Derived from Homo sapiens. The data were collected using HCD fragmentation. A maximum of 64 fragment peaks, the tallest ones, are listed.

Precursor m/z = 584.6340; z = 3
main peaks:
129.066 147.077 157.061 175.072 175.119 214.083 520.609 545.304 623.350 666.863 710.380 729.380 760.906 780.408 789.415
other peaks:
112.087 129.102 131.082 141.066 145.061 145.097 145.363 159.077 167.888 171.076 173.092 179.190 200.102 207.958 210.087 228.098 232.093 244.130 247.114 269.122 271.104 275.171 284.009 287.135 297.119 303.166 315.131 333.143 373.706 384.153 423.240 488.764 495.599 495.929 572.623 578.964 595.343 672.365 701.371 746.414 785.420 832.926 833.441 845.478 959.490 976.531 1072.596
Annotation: imm. R-17 (112.09), int(GT-28) (131.08), int(GT-18) (141.07), int(SG) (145.06), a2 (147.08), b2-18 (157.06), int(GT) (159.08), b2 (175.07), b3-18 (214.08), b3 (232.09), int(SGV) (244.13), b4-18 (315.13), b4 (333.14), y7^2+ (373.71), y8^2+ (423.24), y9^2+ (488.76), y10^2+ (545.30), p-17^3+ (578.96), y12^2+ (623.35), y13^2+ (666.86), y6-17 (672.37), y14-18^2+ (701.37), y14^2+ (710.38), y7-17 (729.38), y7 (746.41), y15^2+ (760.91), y16-18^2+ (780.41), y16^2+ (789.42), y17^2+ (832.93), y8 (845.48), y9-17 (959.49), y9 (976.53)
Top hit: SSGTSSGVLMVGPNFRVG
Probability correct: 0.90
Elemental formula: C74H122N22O25S | Mass error: +7.4 ppm | Protein: Casein kinase I isoform gamma-2 (CSNK1G2, P78368) | Location: 32-49 | Taxon: Homo sapiens | Precursor neutral mass: 1750.880 Da | Order not shown by the fragments: G7-V8, G12-G18